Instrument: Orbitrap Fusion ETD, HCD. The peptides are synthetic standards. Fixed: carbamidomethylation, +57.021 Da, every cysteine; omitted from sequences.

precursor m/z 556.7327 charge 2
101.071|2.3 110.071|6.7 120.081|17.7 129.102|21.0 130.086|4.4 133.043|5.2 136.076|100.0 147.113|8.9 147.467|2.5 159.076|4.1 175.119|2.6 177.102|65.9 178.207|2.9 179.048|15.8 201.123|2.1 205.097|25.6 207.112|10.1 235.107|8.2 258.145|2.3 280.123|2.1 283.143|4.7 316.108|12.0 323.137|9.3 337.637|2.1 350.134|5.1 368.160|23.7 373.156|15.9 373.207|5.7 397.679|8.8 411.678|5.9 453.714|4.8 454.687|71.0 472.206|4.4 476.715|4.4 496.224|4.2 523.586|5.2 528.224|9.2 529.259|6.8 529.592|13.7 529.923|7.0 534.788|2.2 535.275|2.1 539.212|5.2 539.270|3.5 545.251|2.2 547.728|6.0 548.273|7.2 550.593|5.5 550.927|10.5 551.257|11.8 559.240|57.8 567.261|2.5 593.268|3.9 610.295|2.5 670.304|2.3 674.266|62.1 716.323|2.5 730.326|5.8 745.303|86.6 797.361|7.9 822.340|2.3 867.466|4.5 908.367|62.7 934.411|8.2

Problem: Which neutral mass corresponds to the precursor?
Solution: The m/z less the proton mass (1.00728), all multiplied by 2, is 1111.451 Da.

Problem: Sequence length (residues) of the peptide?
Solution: Residue count: 9.

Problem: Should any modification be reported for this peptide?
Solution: No, none to report.

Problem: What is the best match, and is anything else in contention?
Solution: GFYADSRHC - firm

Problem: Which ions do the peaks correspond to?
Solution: 110.071 -> H immonium, 120.081 -> F immonium, 133.043 -> C(cam) immonium, 136.076 -> Y immonium, 177.102 -> a2+, 179.048 -> y1+, 205.097 -> b2+, 207.112 -> YA-CO internal, 235.107 -> YA internal, 280.123 -> y4++, 316.108 -> y2+, 337.637 -> y5++, 350.134 -> YAD internal, 368.160 -> b3+, 373.156 -> y6++, 454.687 -> y7++, 472.206 -> y3+, 496.224 -> DSRH internal, 528.224 -> y8++, 547.728 -> parent-H2O++, 559.240 -> y4+, 674.266 -> y5+, 745.303 -> y6+, 797.361 -> b7+, 908.367 -> y7+, 934.411 -> b8+

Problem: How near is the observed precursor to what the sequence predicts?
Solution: The expected m/z is 556.7325, making the error +0.3 ppm.

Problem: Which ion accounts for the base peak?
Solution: Peak m/z 136.076 -> Y immonium: the immonium ion of tyrosine.

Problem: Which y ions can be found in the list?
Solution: y1, y2, y3, y4, y5, y6, y7 and y8.

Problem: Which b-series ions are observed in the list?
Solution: b2, b3, b7 and b8.